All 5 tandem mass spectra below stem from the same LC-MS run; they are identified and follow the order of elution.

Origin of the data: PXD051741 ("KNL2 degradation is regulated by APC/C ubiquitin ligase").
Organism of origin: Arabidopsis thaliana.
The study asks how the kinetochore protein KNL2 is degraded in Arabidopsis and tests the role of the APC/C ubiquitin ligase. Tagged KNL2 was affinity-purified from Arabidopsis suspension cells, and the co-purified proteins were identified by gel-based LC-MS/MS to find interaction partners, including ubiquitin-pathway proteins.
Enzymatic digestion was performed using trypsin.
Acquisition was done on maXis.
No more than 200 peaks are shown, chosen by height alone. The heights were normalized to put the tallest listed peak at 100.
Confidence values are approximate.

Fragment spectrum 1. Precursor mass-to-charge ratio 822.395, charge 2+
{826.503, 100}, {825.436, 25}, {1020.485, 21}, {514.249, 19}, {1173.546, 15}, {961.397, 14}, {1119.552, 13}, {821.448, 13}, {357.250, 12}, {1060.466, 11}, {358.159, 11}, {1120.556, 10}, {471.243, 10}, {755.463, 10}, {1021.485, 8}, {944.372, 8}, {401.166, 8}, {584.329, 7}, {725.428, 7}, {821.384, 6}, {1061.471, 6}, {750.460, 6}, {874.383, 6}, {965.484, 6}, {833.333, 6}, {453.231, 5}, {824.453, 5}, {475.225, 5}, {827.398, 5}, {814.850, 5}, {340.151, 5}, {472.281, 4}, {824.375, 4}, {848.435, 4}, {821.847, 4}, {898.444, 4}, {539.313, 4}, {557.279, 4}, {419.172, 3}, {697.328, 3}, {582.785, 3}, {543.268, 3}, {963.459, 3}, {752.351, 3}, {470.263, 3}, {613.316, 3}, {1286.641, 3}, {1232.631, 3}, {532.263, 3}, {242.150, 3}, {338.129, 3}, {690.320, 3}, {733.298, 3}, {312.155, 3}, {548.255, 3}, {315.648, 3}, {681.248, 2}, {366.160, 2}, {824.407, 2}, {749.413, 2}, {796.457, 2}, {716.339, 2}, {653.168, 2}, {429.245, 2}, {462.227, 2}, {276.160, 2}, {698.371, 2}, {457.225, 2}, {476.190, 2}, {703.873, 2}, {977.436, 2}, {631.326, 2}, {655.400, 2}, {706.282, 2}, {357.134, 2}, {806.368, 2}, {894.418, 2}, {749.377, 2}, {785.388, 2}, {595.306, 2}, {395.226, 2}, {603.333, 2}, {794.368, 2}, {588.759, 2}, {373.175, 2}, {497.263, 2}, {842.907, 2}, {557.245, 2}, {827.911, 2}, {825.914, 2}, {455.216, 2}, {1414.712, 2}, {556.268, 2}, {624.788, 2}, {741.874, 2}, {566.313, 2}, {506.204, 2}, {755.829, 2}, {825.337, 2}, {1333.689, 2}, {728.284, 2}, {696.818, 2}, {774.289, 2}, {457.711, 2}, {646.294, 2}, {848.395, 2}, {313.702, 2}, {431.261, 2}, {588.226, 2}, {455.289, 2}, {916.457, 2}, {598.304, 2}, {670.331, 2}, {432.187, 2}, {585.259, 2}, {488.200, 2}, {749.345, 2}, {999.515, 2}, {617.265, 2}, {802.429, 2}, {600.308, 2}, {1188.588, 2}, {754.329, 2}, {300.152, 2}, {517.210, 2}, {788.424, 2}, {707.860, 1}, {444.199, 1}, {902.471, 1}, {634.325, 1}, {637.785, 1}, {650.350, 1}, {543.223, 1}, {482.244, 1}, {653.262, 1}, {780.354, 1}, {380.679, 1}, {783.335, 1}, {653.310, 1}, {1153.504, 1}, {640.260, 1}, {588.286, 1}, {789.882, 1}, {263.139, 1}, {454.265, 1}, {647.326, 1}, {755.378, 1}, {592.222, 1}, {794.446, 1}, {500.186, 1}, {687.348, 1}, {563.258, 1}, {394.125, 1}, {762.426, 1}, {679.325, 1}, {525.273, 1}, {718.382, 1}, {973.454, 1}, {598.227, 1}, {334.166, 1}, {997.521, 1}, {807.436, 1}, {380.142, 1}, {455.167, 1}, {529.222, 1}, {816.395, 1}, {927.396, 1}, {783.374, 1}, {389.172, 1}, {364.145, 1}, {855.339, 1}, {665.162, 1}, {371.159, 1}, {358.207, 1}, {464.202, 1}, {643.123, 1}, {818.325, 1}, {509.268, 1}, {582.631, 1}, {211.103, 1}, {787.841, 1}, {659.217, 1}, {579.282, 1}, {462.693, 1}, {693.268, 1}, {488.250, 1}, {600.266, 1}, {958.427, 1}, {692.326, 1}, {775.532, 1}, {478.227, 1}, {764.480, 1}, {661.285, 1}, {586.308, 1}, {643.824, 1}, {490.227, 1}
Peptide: EVEILVQQDDGGGER [90%]
Source protein: ABC transporter F family member 1 (ABCF1, Q9FJH6)
Explained peaks: 1173.546 (y11); 961.397 (y9); 1060.466 (y10); 358.159 (b3); 471.243 (b4); 944.372 (y9-NH3); 584.329 (b5); 1061.471 (y10 iso1); 833.333 (y8); 453.231 (b4-H2O); 475.225 (y5); 340.151 (b3-H2O); 1286.641 (y12); 566.313 (b5-H2O); 643.824 (y12^2+)

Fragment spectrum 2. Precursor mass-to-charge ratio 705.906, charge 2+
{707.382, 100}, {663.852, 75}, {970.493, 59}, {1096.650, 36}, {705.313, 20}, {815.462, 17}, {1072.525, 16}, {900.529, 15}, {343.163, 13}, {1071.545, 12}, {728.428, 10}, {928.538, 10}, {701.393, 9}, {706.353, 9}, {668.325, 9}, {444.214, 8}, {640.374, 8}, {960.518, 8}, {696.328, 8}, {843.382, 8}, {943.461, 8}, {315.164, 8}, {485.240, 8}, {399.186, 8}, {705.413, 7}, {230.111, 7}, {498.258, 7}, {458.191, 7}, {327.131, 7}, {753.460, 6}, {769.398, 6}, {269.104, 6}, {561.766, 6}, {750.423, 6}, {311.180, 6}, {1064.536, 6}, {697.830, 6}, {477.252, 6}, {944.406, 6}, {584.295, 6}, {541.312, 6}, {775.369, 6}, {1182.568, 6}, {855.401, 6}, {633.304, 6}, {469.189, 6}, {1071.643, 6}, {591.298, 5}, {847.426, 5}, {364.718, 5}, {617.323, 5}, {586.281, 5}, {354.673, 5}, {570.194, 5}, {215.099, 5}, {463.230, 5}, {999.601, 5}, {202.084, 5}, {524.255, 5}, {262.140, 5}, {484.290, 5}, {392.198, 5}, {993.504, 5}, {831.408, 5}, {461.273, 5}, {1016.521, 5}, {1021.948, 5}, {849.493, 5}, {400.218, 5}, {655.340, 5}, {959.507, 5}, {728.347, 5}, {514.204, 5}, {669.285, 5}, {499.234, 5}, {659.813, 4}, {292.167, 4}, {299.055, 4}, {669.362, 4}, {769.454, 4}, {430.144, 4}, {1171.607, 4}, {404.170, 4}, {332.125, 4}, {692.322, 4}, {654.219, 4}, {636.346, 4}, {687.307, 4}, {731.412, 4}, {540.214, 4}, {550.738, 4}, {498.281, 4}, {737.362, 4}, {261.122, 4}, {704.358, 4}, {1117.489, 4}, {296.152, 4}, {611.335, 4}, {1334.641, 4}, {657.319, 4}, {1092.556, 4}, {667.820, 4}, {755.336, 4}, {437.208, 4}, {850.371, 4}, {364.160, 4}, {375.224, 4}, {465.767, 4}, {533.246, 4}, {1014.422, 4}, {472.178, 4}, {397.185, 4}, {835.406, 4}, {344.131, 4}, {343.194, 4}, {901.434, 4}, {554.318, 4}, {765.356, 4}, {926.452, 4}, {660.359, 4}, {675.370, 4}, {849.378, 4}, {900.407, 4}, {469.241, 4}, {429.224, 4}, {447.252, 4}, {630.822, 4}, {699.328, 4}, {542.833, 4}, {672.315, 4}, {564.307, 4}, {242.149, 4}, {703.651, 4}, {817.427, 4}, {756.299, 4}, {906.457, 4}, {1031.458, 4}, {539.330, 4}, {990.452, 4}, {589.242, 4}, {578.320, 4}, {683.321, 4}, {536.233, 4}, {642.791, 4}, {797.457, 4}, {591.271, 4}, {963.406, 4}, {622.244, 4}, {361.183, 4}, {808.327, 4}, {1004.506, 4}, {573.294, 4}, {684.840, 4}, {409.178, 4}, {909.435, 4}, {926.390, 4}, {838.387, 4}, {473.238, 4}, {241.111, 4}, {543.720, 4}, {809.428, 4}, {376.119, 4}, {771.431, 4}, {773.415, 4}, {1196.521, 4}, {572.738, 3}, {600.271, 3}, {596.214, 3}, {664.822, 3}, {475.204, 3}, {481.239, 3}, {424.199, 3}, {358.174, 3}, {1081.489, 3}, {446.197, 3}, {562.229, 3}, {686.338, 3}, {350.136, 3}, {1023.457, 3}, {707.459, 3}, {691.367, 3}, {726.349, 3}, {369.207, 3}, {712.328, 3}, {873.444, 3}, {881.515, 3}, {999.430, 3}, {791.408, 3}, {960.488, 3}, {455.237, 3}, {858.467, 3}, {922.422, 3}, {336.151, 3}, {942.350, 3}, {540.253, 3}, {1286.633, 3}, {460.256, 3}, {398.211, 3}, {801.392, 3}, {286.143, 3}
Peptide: SNIPVFLVGHVTK [90%]
Explained peaks: 1096.650 (y10); 900.529 (y8); 640.374 (y6); 315.164 (b3); 753.460 (y7); 541.312 (y5); 999.601 (y9); 202.084 (b2); 484.290 (y4); 771.431 (b7)

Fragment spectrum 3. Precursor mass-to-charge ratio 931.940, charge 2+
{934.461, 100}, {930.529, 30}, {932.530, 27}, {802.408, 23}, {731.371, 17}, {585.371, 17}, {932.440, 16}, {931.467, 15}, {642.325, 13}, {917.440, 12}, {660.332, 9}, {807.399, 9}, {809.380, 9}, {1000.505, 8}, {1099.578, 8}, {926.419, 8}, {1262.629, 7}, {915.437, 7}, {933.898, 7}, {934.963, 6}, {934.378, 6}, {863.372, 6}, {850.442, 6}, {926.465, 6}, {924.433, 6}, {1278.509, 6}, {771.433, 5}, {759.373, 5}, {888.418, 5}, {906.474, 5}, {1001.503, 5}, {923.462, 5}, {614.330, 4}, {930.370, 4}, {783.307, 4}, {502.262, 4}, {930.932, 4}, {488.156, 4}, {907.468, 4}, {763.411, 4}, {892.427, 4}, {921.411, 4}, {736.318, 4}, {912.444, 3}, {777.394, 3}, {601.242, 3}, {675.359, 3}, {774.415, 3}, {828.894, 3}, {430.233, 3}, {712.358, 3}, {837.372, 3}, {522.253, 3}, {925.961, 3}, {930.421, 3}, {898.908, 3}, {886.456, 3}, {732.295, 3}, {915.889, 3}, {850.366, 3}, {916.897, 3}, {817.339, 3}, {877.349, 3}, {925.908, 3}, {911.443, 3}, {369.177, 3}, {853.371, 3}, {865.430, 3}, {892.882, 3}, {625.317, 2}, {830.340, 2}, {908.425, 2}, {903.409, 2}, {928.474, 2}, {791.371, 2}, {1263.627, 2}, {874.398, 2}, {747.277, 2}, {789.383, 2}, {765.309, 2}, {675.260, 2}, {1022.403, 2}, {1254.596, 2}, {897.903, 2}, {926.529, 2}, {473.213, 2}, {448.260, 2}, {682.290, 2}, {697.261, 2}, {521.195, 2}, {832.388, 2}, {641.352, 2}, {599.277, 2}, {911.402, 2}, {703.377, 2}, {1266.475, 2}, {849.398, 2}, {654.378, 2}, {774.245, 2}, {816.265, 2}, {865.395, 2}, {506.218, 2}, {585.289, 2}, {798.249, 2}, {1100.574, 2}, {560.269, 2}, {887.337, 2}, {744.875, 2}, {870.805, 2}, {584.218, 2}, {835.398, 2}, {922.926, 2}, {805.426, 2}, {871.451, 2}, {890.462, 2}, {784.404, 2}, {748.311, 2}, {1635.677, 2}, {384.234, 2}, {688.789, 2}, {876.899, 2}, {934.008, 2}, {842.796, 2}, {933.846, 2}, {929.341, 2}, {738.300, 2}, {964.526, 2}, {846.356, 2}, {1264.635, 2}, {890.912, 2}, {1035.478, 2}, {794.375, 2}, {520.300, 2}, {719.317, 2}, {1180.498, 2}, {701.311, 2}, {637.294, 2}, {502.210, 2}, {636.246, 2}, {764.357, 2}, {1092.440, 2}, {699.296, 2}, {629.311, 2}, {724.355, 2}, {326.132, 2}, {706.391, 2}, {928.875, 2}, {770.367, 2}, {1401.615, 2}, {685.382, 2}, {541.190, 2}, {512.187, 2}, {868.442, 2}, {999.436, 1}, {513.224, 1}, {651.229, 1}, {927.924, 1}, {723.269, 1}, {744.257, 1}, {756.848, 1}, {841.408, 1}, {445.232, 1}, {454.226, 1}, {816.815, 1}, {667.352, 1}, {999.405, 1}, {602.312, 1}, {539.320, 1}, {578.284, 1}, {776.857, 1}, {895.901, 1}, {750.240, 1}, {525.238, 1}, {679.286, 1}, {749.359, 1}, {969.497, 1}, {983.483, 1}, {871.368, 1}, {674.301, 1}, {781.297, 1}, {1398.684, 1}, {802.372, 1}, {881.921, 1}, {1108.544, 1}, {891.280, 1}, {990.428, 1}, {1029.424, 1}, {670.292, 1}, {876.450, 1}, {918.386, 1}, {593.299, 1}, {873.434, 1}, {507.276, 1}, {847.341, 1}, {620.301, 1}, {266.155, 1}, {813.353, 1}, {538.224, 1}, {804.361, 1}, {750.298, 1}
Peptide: INDEEYVNDADPSILR [90%]
Explained peaks: 585.371 (y5); 809.380 (y14-H2O^2+); 1000.505 (y9); 1099.578 (y10); 1262.629 (y11); 863.372 (b7); 1278.509 (b11); 771.433 (y7); 1001.503 (y9 iso1); 601.242 (b5); 886.456 (y8); 1263.627 (y11 iso1); 747.277 (b6-NH3); 1100.574 (y10 iso1); 584.218 (b5-NH3); 922.926 (prec-H2O^2+); 846.356 (b7-NH3); 1264.635 (y11 iso2); 1092.440 (b9); 326.132 (b3-NH3); 868.442 (y8-H2O); 983.483 (y9-NH3)

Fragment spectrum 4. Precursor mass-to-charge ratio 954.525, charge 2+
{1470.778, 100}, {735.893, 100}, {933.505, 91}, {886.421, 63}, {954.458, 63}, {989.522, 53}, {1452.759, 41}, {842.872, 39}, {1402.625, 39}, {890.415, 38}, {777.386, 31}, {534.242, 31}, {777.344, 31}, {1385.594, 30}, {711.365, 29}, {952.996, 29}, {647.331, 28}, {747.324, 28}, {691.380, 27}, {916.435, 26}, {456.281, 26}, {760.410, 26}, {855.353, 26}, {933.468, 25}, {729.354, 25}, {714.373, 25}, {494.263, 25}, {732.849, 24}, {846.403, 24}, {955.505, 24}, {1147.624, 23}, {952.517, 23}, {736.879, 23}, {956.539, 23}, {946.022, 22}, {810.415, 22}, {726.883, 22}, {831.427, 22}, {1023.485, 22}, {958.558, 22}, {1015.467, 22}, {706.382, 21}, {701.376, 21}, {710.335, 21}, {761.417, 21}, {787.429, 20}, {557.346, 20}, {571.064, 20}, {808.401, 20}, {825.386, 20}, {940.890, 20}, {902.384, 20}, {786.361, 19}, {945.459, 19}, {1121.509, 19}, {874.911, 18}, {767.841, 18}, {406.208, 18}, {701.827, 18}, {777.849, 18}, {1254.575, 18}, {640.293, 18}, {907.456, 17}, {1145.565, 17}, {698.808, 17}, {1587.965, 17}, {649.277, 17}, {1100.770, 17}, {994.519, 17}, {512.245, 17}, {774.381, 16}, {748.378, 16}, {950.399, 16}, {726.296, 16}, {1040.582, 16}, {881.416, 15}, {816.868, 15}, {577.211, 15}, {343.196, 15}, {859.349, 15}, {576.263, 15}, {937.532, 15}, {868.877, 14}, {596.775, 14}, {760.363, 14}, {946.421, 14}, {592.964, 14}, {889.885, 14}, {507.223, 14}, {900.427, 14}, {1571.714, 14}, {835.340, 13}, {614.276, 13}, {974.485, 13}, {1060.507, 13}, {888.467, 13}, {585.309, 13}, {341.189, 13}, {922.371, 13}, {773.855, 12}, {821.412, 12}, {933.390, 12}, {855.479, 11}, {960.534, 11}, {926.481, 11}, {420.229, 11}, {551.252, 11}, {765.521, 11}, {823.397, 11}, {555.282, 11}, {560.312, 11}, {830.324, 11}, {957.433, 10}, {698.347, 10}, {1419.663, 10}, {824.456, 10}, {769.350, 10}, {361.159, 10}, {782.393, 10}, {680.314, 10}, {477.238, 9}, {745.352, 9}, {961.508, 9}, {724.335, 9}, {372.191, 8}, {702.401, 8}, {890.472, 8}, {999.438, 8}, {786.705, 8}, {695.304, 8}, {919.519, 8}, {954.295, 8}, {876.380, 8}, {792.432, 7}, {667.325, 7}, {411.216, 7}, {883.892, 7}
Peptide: QTLLFSATLPSALAEFAK [85%]
Explained peaks: 933.505 (y9); 1452.759 (y14); 456.281 (b4); 494.263 (y4); 1147.624 (y11); 946.022 (prec-NH3^2+); 726.883 (y14^2+); 343.196 (b3); 477.238 (y4-NH3)

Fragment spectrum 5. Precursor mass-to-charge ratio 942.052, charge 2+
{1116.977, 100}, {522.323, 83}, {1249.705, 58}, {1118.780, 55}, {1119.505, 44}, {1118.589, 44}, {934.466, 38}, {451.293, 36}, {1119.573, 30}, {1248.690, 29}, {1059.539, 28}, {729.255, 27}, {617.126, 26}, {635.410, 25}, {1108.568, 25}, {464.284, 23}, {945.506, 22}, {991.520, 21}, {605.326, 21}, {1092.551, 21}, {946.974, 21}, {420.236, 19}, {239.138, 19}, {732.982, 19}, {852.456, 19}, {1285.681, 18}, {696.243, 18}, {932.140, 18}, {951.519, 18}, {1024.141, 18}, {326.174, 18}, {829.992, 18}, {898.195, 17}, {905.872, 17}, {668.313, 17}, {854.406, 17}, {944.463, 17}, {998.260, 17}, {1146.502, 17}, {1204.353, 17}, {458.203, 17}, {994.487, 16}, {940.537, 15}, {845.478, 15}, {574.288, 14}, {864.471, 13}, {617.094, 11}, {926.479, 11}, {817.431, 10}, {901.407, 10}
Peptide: (pyro)-QILLALPSLVDISVPHGK [90%]
Explained peaks: 522.323 (b5); 451.293 (b4); 1248.690 (y12); 635.410 (b6); 420.236 (y4-H2O); 852.456 (y8); 951.519 (y9); 829.992 (y16^2+)